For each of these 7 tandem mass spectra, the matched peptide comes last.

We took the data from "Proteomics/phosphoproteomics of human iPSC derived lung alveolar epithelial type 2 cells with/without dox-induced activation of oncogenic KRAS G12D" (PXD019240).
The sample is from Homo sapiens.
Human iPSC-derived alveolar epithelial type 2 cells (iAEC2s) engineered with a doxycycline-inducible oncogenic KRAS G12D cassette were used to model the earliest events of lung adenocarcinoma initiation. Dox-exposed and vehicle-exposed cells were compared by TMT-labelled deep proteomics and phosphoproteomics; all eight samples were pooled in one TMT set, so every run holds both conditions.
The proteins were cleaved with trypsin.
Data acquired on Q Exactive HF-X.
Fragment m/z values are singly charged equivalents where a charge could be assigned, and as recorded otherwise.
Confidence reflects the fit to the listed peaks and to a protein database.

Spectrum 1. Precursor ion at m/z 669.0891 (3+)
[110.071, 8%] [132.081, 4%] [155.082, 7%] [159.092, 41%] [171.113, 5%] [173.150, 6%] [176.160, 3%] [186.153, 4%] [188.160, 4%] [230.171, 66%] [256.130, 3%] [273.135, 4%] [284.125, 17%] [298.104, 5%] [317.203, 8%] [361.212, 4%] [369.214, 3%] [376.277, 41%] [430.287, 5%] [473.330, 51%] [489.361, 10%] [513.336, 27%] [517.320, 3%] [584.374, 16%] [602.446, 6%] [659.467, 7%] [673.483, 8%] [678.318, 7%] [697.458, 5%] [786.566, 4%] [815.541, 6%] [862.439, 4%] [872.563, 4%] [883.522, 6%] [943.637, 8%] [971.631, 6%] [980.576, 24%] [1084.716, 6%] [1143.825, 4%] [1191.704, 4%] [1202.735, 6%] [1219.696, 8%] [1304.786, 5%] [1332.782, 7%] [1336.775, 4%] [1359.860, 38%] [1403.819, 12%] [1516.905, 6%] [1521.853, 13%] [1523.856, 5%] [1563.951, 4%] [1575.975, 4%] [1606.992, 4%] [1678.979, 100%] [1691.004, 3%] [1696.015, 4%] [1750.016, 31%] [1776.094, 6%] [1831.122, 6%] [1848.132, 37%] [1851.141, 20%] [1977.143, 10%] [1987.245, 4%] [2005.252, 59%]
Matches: {"(+229.16)-SLSSEEK(+229.16)LALLK(+229.16)": "99%"}
Interpreted peaks:
- cleaved tag, 230.171
- b1, 317.203
- y1, 376.277
- b2, 430.287
- y2, 489.361
- b3, 517.320
- y3, 602.446
- y4, 673.483
- y5, 786.566
- b6, 862.439
- y6, 1143.825
- a7, 1191.704
- b7, 1219.696
- a8, 1304.786
- b8, 1332.782
- b9, 1403.819
- b10, 1516.905
- y10, 1575.975
- precursor, 2005.252

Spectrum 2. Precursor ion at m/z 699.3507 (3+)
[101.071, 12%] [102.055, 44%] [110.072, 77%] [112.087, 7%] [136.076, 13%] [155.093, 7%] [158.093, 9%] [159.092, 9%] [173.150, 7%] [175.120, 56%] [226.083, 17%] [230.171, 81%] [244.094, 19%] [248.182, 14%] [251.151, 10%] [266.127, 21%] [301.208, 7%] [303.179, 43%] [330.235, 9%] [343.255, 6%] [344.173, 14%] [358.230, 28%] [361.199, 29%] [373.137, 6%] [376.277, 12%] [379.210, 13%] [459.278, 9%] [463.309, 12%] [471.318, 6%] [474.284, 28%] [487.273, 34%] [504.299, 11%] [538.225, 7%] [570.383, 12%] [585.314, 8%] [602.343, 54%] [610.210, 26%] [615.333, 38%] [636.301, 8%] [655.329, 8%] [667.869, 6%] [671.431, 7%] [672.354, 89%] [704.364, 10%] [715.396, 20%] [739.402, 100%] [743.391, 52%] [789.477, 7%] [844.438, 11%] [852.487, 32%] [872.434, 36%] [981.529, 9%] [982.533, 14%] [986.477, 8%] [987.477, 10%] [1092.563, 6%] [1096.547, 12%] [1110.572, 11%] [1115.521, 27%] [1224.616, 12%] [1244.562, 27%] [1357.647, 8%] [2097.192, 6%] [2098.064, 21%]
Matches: {"(+229.16)-QEQGAENEELHQLWR": "99%"}
Interpreted peaks:
- imm. Q, 101.071
- imm. E, 102.055
- imm. H, 110.072
- imm. R-NH3, 112.087
- y1-NH3, 158.093
- imm. W, 159.092
- y1, 175.120
- int(EN-H2O), 226.083
- cleaved tag, 230.171
- int(EN), 244.094
- int(LH), 251.151
- int(HQ), 266.127
- a1, 330.235
- y2-NH3, 344.173
- b1, 358.230
- y2, 361.199
- int(ENE), 373.137
- int(LHQ), 379.210
- a2, 459.278
- y3, 474.284
- b2, 487.273
- y4-NH3, 585.314
- y4, 602.343
- b3, 615.333
- b4-NH3, 655.329
- b4, 672.354
- a5, 715.396
- y5, 739.402
- b5, 743.391
- a6, 844.438
- y6, 852.487
- b6, 872.434
- y7, 981.529
- b7, 986.477
- y8-H2O, 1092.563
- y8, 1110.572
- b8, 1115.521
- y9, 1224.616
- b9, 1244.562
- b10, 1357.647

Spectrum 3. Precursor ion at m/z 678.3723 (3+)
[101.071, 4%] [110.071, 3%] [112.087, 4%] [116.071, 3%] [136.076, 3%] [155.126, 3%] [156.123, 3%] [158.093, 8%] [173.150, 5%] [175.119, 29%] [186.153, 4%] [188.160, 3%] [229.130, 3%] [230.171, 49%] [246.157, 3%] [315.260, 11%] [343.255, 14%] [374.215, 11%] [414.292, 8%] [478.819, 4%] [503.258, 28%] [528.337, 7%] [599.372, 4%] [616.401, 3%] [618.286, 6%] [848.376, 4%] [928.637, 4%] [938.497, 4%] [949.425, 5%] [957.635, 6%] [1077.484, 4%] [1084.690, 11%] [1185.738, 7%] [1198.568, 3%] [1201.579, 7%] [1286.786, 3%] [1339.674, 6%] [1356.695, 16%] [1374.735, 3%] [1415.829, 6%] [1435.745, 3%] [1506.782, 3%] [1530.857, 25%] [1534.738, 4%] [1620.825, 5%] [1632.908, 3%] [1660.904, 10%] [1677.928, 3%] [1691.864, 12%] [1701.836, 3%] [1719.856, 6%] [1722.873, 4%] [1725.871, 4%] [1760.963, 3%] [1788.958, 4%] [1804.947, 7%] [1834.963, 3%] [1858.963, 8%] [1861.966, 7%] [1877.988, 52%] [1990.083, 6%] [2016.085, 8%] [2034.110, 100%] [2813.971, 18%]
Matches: {"(+229.16)-LANAK(+229.16)QTTEDEQAR": "99%"}
Interpreted peaks:
- imm. Q, 101.071
- imm. R-NH3, 112.087
- y1-NH3, 158.093
- y1, 175.119
- y2-NH3, 229.130
- cleaved tag, 230.171
- y2, 246.157
- a1, 315.260
- b1, 343.255
- y3, 374.215
- b2, 414.292
- b5++, 478.819
- y4, 503.258
- b3, 528.337
- b4, 599.372
- y5, 618.286
- y7, 848.376
- y8, 949.425
- y9, 1077.484
- b6, 1084.690
- b7, 1185.738
- b8, 1286.786
- b9, 1415.829
- b10, 1530.857

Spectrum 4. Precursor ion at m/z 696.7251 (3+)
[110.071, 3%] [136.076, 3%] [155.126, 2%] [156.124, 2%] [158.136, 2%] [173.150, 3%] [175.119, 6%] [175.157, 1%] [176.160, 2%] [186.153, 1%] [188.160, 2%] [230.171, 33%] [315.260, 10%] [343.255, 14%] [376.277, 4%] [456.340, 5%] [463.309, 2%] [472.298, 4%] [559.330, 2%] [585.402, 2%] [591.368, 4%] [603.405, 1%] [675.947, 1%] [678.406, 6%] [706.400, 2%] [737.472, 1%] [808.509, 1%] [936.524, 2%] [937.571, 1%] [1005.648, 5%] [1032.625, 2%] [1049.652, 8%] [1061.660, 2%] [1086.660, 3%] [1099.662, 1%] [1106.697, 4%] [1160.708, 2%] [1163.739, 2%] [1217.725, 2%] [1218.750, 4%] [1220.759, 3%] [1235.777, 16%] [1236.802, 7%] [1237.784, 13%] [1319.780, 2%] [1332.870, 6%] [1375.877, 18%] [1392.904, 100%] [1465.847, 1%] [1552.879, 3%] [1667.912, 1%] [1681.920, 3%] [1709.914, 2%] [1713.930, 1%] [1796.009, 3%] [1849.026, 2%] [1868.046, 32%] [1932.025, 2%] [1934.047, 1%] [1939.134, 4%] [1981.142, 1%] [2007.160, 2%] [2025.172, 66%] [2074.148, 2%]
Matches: {"(+229.16)-LESFM(+15.99)ETGK(+229.16)GASK(+229.16)": "90%"}
Interpreted peaks:
- cleaved tag, 230.171
- a1, 315.260
- b1, 343.255
- y1, 376.277
- y2, 463.309
- b2, 472.298
- b3, 559.330
- y4, 591.368
- a4, 678.406
- b4, 706.400
- y6, 1005.648
- y7, 1106.697
- y8-H2O, 1217.725
- y10-CH4SO, 1465.847
- y11-CH4SO, 1552.879
- y12-CH4SO, 1681.920

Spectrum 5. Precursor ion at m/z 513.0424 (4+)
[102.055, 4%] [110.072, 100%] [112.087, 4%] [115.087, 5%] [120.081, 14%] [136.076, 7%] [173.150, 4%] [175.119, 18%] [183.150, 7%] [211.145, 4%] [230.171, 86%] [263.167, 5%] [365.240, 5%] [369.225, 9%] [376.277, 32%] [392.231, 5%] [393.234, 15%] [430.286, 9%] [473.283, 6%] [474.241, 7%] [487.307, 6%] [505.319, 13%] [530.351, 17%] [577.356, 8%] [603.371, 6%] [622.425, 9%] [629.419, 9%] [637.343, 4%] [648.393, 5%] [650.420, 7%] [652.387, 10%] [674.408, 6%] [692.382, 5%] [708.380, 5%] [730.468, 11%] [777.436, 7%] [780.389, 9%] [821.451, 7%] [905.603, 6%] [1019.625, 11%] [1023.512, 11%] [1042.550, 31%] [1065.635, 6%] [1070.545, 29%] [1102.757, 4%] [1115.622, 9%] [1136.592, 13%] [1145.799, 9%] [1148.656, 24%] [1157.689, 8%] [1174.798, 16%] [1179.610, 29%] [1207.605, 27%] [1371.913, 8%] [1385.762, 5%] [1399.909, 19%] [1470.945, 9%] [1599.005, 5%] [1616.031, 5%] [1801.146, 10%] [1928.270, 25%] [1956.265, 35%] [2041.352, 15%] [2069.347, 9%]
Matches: {"(+229.16)-YWGSGLHDK(+229.16)NGK(+229.16)": "90%"}
Interpreted peaks:
- imm. H, 110.072
- imm. Y, 136.076
- cleaved tag, 230.171
- a1, 365.240
- y1, 376.277
- b1, 393.234
- b5, 780.389
- y5, 1019.625

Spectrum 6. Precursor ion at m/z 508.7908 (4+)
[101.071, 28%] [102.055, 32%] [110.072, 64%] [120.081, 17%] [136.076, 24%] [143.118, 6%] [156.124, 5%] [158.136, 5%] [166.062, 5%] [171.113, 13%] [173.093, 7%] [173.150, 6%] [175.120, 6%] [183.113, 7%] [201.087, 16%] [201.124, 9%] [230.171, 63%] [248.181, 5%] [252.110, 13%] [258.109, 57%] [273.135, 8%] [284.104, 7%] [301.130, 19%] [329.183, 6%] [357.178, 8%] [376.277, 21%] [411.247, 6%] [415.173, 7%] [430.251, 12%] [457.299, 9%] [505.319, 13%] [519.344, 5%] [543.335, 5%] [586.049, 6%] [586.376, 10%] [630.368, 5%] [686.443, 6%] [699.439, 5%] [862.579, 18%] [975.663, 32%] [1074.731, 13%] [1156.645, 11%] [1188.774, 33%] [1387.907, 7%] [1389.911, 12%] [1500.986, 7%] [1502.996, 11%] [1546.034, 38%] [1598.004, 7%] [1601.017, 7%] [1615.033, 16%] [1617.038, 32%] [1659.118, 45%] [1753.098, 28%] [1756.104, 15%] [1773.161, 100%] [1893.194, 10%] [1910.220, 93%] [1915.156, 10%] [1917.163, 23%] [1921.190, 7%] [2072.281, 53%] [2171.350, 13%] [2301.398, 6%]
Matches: {"(+229.16)-AEISFVLC(+57.02)K(+229.16)DHVR": "90%"}
Interpreted peaks:
- imm. E, 102.055
- imm. H, 110.072
- imm. F, 120.081
- y1, 175.120
- cleaved tag, 230.171
- y3, 411.247
- b2, 430.251
- b3, 543.335
- b4, 630.368
- y7, 1156.645

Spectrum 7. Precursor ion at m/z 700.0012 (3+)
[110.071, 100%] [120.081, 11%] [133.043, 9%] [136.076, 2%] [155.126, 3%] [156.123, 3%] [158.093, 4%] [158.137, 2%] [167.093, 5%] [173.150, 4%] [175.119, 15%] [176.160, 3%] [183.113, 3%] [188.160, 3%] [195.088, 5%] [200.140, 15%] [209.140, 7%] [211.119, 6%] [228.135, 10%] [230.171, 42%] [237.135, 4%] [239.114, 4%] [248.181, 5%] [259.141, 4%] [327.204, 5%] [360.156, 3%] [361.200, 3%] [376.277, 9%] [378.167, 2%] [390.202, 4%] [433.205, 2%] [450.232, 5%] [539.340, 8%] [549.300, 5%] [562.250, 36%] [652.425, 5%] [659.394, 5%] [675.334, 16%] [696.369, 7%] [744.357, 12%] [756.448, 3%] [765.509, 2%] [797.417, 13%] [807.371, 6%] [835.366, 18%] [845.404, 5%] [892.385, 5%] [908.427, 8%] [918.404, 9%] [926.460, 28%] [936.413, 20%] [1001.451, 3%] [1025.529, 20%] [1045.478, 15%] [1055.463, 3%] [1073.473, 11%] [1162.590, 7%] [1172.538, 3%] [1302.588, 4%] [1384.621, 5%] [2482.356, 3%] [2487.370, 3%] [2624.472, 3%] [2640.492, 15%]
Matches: {"(+229.16)-C(+57.02)GDLC(+57.02)THVETFVSSTR": "99%"}
Interpreted peaks:
- imm. H, 110.071
- imm. F, 120.081
- imm. C(cam), 133.043
- y1-NH3, 158.093
- y1, 175.119
- int(HV-CO), 209.140
- int(TH-CO), 211.119
- cleaved tag, 230.171
- int(HV), 237.135
- int(TH), 239.114
- y2-NH3, 259.141
- int(ETF-H2O), 360.156
- int(ETF), 378.167
- b1, 390.202
- y4-NH3, 433.205
- y4, 450.232
- y5, 549.300
- b3, 562.250
- b4, 675.334
- y6, 696.369
- y7, 797.417
- a5, 807.371
- b5, 835.366
- b6-H2O, 918.404
- y8, 926.460
- b6, 936.413
- y9, 1025.529
- a7, 1045.478
- b7-H2O, 1055.463
- b7, 1073.473
- y10, 1162.590
- b8, 1172.538
- b10-H2O, 1384.621